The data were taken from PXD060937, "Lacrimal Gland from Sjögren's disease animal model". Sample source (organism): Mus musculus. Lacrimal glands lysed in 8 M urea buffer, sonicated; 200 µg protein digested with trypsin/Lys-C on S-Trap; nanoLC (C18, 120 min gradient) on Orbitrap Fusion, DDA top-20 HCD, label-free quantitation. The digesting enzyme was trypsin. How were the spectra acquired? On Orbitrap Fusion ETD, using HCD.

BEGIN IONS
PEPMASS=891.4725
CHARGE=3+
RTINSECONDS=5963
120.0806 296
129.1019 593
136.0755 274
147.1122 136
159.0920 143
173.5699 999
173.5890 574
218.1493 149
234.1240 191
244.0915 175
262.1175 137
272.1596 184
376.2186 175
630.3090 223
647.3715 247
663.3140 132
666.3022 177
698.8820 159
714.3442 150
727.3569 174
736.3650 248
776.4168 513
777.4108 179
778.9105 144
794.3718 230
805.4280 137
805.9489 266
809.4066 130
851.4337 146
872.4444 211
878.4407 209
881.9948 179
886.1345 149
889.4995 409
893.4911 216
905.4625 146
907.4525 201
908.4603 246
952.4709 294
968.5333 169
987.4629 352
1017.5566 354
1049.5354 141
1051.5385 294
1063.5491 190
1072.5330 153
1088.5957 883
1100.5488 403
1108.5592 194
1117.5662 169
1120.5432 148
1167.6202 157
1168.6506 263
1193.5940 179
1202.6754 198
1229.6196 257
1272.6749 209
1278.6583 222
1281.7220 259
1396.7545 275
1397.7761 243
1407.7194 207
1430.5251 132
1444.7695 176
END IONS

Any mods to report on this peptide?
No, none to report.

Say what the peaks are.
m/z 147.11: y1 +K
m/z 218.15: y2 +A
m/z 376.22: y4 +SA
m/z 647.37: y7 +ASL
m/z 776.42: y8 +E
m/z 889.50: y9 +L
m/z 1017.56: y10 +Q
m/z 1088.60: y11 +A
m/z 1444.77: y14 +DQI
m/z 630.31: b6
m/z 872.44: b8 +LE
m/z 987.46: b9 +D
m/z 1100.55: b10 +L
m/z 736.37: b13^2 +KDQ
m/z 129.10: y1-H2O
m/z 272.16: y3-NH3
m/z 727.36: b13-H2O^2

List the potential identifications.
KSLEGDLEDLKDQIAQLEASLSAAK, 0.99

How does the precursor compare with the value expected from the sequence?
Expected m/z 891.4711; deviation +1.5 ppm.